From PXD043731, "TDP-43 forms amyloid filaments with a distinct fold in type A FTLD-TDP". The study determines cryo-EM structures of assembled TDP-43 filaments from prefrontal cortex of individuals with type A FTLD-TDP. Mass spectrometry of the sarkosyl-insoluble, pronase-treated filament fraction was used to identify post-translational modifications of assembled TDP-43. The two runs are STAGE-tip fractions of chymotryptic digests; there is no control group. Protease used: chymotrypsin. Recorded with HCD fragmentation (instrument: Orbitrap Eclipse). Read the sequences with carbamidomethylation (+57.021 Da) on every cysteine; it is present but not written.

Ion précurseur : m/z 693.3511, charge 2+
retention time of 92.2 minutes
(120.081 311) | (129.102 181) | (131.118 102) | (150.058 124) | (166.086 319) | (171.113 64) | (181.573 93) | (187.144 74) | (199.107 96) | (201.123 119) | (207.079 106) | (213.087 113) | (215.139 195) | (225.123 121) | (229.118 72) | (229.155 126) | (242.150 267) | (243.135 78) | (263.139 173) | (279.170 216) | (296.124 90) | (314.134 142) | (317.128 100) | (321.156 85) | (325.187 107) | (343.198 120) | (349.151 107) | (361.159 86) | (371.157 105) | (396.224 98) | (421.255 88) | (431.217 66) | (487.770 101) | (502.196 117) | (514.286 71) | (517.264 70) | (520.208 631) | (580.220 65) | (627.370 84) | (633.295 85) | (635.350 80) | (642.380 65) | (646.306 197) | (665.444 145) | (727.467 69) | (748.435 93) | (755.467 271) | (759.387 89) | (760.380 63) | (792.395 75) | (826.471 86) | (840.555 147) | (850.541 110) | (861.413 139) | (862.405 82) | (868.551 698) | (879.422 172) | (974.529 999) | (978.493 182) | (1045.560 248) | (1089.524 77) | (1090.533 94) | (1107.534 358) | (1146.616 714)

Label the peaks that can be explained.
166.086: y1 | 279.170: y2 | 349.151: b4 | 792.395: b8 | 879.422: b9 | 978.493: b10 | 1107.534: b11 | 861.413: b9-18 | 862.405: b9-17 | 1089.524: b11-18 | 321.156: a4 | 120.081: Imm-F | 1090.533: b11-18 isotope

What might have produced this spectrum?
SGGFIKDSSVELF (near certain, 99%)

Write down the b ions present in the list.
b4, b8, b9, b10 and b11.

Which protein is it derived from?
RNA-binding protein 12B (RBM12B, Q8IXT5), residues 60 to 72.

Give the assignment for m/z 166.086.
Peak m/z 166.086 -> y1: the last residue (F), charge 1+.

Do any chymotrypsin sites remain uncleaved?
The chain stayed uncut after F4 and L12, which makes 2.